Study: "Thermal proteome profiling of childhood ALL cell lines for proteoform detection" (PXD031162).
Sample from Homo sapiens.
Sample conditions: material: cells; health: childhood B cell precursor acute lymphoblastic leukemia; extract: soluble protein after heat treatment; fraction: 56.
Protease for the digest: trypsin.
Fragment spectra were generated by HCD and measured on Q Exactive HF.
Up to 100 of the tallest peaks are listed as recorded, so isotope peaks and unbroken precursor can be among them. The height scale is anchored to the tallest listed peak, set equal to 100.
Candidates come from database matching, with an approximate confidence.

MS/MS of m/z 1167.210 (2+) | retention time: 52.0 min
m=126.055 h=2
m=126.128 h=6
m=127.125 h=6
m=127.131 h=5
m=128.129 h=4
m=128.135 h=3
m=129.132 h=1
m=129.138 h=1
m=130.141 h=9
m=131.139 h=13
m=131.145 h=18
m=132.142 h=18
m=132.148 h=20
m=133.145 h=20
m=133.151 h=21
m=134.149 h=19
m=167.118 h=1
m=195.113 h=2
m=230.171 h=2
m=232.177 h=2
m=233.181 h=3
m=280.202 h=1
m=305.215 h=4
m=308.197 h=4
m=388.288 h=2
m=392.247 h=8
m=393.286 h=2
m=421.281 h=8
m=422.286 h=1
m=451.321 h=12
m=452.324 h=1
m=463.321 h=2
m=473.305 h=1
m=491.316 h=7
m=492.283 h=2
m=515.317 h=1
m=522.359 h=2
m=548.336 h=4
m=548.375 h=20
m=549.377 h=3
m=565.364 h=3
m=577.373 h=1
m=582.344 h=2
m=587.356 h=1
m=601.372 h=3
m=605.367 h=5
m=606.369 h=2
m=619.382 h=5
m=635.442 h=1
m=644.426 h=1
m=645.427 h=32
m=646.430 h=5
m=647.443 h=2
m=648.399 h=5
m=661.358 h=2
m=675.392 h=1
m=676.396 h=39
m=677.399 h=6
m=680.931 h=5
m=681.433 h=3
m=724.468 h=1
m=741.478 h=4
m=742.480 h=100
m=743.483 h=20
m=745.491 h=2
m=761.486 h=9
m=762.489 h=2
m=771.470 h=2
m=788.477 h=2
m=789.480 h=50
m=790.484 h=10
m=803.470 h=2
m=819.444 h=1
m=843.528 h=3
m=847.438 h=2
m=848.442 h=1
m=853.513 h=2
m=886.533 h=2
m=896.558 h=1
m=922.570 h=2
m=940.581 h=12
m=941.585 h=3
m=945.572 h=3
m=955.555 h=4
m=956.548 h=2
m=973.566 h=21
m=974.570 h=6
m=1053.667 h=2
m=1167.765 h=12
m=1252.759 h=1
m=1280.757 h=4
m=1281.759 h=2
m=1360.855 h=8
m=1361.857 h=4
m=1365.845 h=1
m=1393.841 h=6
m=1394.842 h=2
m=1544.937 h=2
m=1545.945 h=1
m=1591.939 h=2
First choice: (tmtpro)-SVGQLPSPPLLPTPPPK(tmtpro) [0.99]
Formula: C97[13C]14H183N21[15N]4O28
Theoretical neutral mass: 2332.4015 Da
Intensity explained: 91%
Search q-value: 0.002
Neutral mass: 2332.405 Da
Residues the ladder does not order: P8-L10
Fragment assignments: 451.321 y1, 548.375 y2, 645.427 y3, 742.480 y4, 843.528 y5, 940.581 y6, 1053.667 y7, 1360.855 y10, 680.931 y10(2+), 1544.937 y12, 392.247 b1, 491.316 b2, 548.336 b3, 676.396 b4, 789.480 b5, 886.533 b6, 973.566 b7, 1280.757 b10, 1393.841 b11, 1591.939 b13, 724.468 y4-18, 922.570 y6-18, 473.305 b2-18, 771.470 b5-18, 955.555 b7-18, 463.321 a2, 648.399 a4, 761.486 a5, 945.572 a7, 1252.759 a10, 1365.845 a11, 167.118 int PP-28, 195.113 int PP, 308.197 int PPL, 421.281 int PPLL, 492.283 int PSPPL, 605.367 int PSPPLL, 619.382 int PPLLPT, 305.215 tag ion, 126.128 tag reporter, 127.125 tag reporter, 127.131 tag reporter, 128.129 tag reporter, 128.135 tag reporter, 129.132 tag reporter, 129.138 tag reporter, 130.141 tag reporter, 131.139 tag reporter, 131.145 tag reporter, 132.142 tag reporter, 132.148 tag reporter, 133.145 tag reporter, 133.151 tag reporter, 134.149 tag reporter, 422.286 int PPLL 13C, 452.324 y1 13C, 549.377 y2 13C, 606.369 int PSPPLL 13C, 646.430 y3 13C, 677.399 b4 13C, 681.433 y10(2+) 13C, 743.483 y4 13C, 762.489 a5 13C, 790.484 b5 13C, 941.585 y6 13C, 974.570 b7 13C, 1281.759 b10 13C, 1361.857 y10 13C, 1394.842 b11 13C, 1545.945 y12 13C